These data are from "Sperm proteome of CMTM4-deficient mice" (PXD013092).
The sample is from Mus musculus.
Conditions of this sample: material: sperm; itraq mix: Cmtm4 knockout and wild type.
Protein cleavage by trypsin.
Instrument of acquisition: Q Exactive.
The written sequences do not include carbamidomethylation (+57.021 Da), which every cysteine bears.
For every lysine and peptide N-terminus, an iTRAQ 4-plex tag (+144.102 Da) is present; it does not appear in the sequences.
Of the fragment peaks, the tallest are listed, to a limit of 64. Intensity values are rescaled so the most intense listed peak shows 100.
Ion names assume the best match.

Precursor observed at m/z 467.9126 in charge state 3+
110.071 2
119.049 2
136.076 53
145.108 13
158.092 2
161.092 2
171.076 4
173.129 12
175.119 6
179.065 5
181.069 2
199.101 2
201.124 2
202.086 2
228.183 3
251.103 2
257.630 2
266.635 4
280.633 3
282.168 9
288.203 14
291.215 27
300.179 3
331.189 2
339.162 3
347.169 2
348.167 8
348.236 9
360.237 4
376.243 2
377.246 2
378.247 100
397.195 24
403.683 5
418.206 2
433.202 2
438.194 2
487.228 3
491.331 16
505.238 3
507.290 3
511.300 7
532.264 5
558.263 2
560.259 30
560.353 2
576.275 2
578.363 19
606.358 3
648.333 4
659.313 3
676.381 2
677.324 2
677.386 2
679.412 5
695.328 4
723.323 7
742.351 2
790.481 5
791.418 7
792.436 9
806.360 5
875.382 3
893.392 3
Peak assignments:
291.22,y1+ +K
378.25,y2+ +S
491.33,y3+ +I
578.36,y4+ +S
679.41,y5+ +T
282.17,b1+ +H
397.20,b2+ +N(+0.98)
199.10,b2++
560.26,b3+ +Y
280.63,b3++
723.32,b4+ +Y
360.24,y2-H2O+
560.35,y4-H2O+
806.36,b5-H2O+
403.68,b5-H2O++
893.39,b6-H2O+
532.26,a3+
695.33,a4+
173.13,int SI-CO
201.12,int SI
110.07,imm. H
136.08,imm. Y
145.11,tag ion
Proposed peptide: HN(+0.98)YYTSISK, 0.99
Mods: deamidation on N2; Molecular formula: C58[13C]6H96N14[15N]2O19; Calculated monoisotopic mass: 1400.7180 Da; Precursor mass error: -1.4 ppm; Share of listed intensity explained: 71%; Protein match: Phosphoglycerate mutase 2 (Pgam2, O70250); Protein positions: 130-138; Protein's organism: Mus musculus